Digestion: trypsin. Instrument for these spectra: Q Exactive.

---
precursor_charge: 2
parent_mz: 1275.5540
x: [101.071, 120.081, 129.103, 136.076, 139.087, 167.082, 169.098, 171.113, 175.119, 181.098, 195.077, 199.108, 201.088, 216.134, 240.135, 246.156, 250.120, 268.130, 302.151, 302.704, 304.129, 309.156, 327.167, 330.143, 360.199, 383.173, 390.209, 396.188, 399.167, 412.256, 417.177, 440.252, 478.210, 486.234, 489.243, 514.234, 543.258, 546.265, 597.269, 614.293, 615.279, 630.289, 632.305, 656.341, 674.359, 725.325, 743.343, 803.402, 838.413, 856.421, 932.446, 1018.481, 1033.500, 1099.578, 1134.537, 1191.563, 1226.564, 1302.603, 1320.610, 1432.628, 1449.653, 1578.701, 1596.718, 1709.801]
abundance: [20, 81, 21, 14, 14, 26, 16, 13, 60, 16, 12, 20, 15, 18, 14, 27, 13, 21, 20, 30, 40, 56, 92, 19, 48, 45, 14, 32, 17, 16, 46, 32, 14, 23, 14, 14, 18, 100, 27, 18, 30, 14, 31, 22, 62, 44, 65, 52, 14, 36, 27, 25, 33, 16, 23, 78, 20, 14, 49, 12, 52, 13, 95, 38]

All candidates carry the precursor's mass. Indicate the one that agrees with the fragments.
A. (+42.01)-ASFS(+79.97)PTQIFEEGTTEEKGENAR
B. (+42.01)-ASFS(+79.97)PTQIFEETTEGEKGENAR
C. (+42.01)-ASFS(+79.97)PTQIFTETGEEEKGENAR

Choice A ((+42.01)-ASFS(+79.97)PTQIFEEGTTEEKGENAR).

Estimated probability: 90%
Competing matches: (+42.01)-AS(+79.97)FSPTQIFEEGTTEEKGENAR (prob. 10%)
Peak labels (best match): 546.265 -> y5; 1596.718 -> y14; 327.167 -> int. PTQ; 120.081 -> Imm-F; 1191.563 -> y11; 743.343 -> b7-H3PO4; 674.359 -> y6; 175.119 -> y1; 309.156 -> int. PTQ-H2O; 803.402 -> y7; 1449.653 -> y13; 1320.610 -> y12; 360.199 -> y3; 417.177 -> b4-H3PO4; 725.325 -> y13 2+; 1709.801 -> y15; 856.421 -> b8-H3PO4; 1033.500 -> y9; 440.252 -> int. PTQI; 615.279 -> b6-H3PO4; 932.446 -> y8; 246.156 -> y2; 1018.481 -> y18 2+; 1134.537 -> y10; 656.341 -> y6-H2O; 1226.564 -> prec-H3PO4 2+; 101.071 -> Imm-Q; 199.108 -> int. PT; 330.143 -> b3-H2O; 181.098 -> int. PT-H2O; 201.088 -> b2; 1302.603 -> y12-H2O; 489.243 -> y4; 514.234 -> b5-H3PO4; 171.113 -> int. PT-CO; 1578.701 -> y14-H2O; 1432.628 -> y13-NH3